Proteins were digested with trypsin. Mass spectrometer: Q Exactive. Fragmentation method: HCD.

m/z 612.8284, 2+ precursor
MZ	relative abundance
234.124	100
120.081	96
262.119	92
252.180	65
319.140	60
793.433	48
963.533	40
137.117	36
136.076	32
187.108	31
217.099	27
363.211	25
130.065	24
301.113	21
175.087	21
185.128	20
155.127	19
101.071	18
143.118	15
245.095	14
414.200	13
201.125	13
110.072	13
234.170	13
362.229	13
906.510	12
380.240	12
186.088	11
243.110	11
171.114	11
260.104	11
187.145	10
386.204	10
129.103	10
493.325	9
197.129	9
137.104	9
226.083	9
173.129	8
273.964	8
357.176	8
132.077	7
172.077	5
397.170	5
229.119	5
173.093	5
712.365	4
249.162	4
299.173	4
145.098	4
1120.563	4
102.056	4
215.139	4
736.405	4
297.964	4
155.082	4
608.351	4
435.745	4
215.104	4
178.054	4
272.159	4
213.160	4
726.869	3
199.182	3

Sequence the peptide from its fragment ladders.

The 2+ precursor at m/z 612.8284 corresponds to a neutral mass of 1223.642 Da.

In the y series, reading runs from the C-terminus and begins at water plus a proton (19.018):
y1 155.127: +136.109 = K(+8.01)
y2 252.180: +97.053 = P
y3 380.240: +128.060 = Q
y4 493.325: +113.085 = L/I
y5 608.351: +115.026 = D
y6 736.405: +128.054 = Q
y7 793.433: +57.028 = G
y8 906.510: +113.077 = L/I
y9 963.533: +57.023 = G
Beyond the last y ion, up to the whole peptide (MH+): 261.12 = possibly F + N

b series, reading in from the N-terminus, initial value a proton (1.007):
b2 262.119: +261.112 = possibly F + N
b3 319.140: +57.021 = G

Together the steps give [261.112 Da]GLGQDLQPK(+8), with each open stretch written as its mass. L is written for L/I.

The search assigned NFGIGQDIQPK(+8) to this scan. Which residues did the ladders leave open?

261.112: NF, 261.111 by calculation
Its calculated mass is 1223.639 Da, and the precursor gives 1223.642.

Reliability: confident, 99%
Peak identities: 101.071 = imm(Q) | 120.081 = imm(F) | 137.117 = y1-H2O | 143.118 = internal GI-CO | 155.127 = y1 | 171.114 = internal GI | 186.088 = internal GQ | 201.125 = internal DI-CO | 229.119 = internal DI | 234.124 = a2 | 234.170 = y2-H2O | 245.095 = b2-NH3 | 252.180 = y2 | 262.119 = b2 | 299.173 = internal IGQ | 301.113 = internal GQD | 319.140 = b3 | 357.176 = internal QDI | 362.229 = y3-H2O | 363.211 = y3-NH3 | 380.240 = y3 | 414.200 = internal IGQD | 493.325 = y4 | 608.351 = y5 | 736.405 = y6 | 793.433 = y7 | 906.510 = y8 | 963.533 = y9